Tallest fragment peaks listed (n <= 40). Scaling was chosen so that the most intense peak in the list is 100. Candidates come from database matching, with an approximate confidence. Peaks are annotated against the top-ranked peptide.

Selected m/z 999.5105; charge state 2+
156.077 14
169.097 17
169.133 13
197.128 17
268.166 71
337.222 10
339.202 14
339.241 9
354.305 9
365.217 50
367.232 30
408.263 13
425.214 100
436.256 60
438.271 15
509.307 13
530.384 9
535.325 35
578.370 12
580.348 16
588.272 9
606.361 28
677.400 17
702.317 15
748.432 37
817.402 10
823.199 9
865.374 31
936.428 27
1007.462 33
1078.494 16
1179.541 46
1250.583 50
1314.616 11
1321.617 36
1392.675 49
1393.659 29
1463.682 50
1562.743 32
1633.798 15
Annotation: 156.08 y1, 169.10 b2, 169.13 internal PV-28, 197.13 internal PV, 268.17 internal APV, 337.22 a4, 339.20 internal APVA, 365.22 b4, 367.23 internal PVAV, 408.26 a5, 425.21 y4, 436.26 b5, 438.27 internal PVAVA, 509.31 internal PVAVAA, 535.33 b6, 578.37 a7, 588.27 y5, 606.36 b7, 677.40 b8, 702.32 y7, 748.43 b9, 817.40 y18^2, 865.37 y8, 936.43 y9, 1007.46 y10, 1078.49 y11, 1179.54 y12, 1250.58 y13, 1321.62 y14, 1463.68 y16, 1562.74 y17, 1633.80 y18
Sequence: PAPVAVAAAATAAAYGGYPTAH [secure, 99%]
Modifications: none | Monoisotopic mass: 1997.0007 Da | Precursor error: +2.9 ppm | Intensity explained: 87% | Bonds covered: 16 of 21 | Source protein: Zinc finger RNA-binding protein (ZFR, Q96KR1) | Protein's organism: Homo sapiens | Measured neutral mass: 1997.006 Da | Order not fixed by the main ion series: P1-A2, P3-V4, P19-A21

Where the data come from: Taxon: Homo sapiens. Sample conditions: run type: fraction series; strain: Hep3B; material: cells; health: hepatocellular carcinoma; method: Q Exactive, data-dependent LC-MS/MS; fraction: fraction 18. How were the ions fragmented? By HCD.